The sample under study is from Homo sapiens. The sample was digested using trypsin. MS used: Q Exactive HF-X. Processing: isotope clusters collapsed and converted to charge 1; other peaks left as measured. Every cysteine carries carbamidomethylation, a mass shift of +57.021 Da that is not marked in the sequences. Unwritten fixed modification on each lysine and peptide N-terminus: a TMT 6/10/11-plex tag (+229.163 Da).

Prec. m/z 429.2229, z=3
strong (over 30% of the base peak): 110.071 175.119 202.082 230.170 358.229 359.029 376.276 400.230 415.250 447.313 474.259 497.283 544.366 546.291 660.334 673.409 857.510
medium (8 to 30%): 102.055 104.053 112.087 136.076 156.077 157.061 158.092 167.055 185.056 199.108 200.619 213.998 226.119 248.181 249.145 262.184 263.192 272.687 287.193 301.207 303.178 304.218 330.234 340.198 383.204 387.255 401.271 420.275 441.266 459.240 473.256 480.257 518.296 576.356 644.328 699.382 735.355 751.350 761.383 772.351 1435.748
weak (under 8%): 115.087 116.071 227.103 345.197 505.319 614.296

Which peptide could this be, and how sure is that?
1) GQMNEPPGAR - 0.99

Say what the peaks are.
y_1	175.119
y_3	303.178
y_4	400.230
y_4^2	200.619
y_5	497.283
y_5^2	249.145
b_1	287.193
b_2	415.250
b_3	546.291
b_4	660.334
y_1-17	158.092
y_4-17	383.204
y_5-17	480.257
b_5-17	772.351
a_2	387.255
a_3	518.296
int(PGA)	226.119
imm E	102.055
imm M	104.053
imm R-17	112.087
cleaved tag	230.170

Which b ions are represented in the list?
b1, b2, b3 and b4.

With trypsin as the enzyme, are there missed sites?
No.

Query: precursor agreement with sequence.
The deviation from the calculated m/z of 429.2222 is +1.6 ppm.

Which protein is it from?
ATP synthase F(1) complex subunit beta, mitochondrial (ATP5F1B, P06576), residues 270 to 279.